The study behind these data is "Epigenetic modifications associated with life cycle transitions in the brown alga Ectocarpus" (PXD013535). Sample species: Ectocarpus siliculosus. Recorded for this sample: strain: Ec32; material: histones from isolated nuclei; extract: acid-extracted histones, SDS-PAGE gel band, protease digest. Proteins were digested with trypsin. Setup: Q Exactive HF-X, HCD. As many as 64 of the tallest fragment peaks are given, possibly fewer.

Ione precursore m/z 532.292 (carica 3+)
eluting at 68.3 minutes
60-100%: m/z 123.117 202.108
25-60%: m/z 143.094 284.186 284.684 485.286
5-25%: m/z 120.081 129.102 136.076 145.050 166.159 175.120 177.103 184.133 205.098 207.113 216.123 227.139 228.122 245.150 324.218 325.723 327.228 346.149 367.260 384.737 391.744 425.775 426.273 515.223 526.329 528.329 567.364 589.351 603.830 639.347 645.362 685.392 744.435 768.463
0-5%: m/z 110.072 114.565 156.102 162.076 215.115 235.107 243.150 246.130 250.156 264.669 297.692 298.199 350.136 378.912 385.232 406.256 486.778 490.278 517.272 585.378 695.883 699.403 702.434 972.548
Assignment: GFLAAYDLVKDQVR [high]
Formula: C73H115N19O21 | Theoretical neutral mass: 1593.8515 Da | Bond coverage: 8 of 13 | Precursor neutral mass: 1593.854 Da | Residues the ladder does not order: G1-F2, A5-Y6, D7-L8, D11-V13
Labelled peaks: 120.081 (imm(F)); 136.076 (imm(Y)); 175.120 (y1+); 177.103 (a2+); 205.098 (b2+); 486.778 (y8++); 517.272 (y4+); 603.830 (y10++); 639.347 (y11++); 645.362 (y5+); 695.883 (y12++); 744.435 (y6+); 972.548 (y8+)